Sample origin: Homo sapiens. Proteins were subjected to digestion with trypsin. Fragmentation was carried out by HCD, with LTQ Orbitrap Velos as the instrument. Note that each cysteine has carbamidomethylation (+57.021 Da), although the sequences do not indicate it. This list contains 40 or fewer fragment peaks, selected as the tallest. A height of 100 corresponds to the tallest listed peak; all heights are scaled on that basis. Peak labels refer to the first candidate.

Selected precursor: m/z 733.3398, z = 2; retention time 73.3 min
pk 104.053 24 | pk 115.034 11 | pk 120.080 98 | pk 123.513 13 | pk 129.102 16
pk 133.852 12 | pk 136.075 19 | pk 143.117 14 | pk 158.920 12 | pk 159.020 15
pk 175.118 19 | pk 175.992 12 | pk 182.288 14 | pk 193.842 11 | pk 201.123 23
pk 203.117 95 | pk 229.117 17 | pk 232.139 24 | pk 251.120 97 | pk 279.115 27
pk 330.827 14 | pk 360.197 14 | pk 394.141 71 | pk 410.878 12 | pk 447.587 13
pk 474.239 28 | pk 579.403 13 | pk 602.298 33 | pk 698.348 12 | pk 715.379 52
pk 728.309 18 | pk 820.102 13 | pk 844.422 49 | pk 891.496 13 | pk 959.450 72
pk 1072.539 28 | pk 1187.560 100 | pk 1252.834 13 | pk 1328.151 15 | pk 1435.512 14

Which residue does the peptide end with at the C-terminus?
R = arginine.

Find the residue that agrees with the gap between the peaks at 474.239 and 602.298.
Between the peaks lies a gap of 128.059, matching glutamine (Q), for which the residue mass is 128.059.

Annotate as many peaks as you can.
104.053 Imm-M | 120.080 Imm-F | 175.118 y(1) | 201.123 int DL-CO | 229.117 int DL | 232.139 y(2) | 251.120 a(2) | 279.115 b(2) | 360.197 y(3) | 394.141 b(3) | 474.239 y(4) | 602.298 y(5) | 698.348 y(6)-NH3 | 715.379 y(6) | 844.422 y(7) | 959.450 y(8) | 1072.539 y(9) | 1187.560 y(10)

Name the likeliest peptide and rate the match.
FMDLDELQNQGR (99%)